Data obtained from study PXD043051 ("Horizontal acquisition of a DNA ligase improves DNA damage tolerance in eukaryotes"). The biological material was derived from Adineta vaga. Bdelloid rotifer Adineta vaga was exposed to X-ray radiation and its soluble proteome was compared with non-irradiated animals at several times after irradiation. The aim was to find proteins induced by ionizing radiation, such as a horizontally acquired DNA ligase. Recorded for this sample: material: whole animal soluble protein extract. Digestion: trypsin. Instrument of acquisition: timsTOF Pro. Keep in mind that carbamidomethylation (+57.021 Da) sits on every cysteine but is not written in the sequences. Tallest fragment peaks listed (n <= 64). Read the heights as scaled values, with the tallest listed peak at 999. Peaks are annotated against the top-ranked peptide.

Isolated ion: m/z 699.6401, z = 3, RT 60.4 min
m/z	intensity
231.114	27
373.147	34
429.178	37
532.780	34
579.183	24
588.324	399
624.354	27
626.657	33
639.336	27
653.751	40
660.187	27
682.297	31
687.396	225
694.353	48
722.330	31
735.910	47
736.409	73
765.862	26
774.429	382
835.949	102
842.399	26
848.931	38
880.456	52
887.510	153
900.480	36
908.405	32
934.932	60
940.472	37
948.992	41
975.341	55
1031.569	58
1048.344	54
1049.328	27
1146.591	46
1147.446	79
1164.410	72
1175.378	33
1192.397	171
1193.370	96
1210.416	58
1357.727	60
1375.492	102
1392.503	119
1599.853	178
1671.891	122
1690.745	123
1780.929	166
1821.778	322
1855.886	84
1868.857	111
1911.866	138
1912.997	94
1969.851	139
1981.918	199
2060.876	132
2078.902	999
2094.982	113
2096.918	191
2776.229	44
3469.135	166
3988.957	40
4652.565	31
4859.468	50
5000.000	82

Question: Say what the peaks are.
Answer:
588.324	y(4)
687.396	y(5) +V
774.429	y(6) +S
887.510	y(7) +L
1031.569	y(9) +GS
1146.591	y(10) +D
765.862	y(13)^2 +SHC
1690.745	y(14) +C
1821.778	y(15) +M
1210.416	b(10)
1048.344	b(8)-H2O
1049.328	b(8)-NH3
1192.397	b(10)-H2O
1193.370	b(10)-NH3
1392.503	b(12)-H2O
2096.918	prec

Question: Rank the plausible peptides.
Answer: QFMCSHCDGSLSVWNLR [near certain, 99%]
Probable co-eluting peptide: DANQAEILLNHQEAYLTR, charge 3, m/z 700.36; its peaks: y(7) 880.456, y(11) 1357.727, y(13) 1599.853, y(16) 1912.997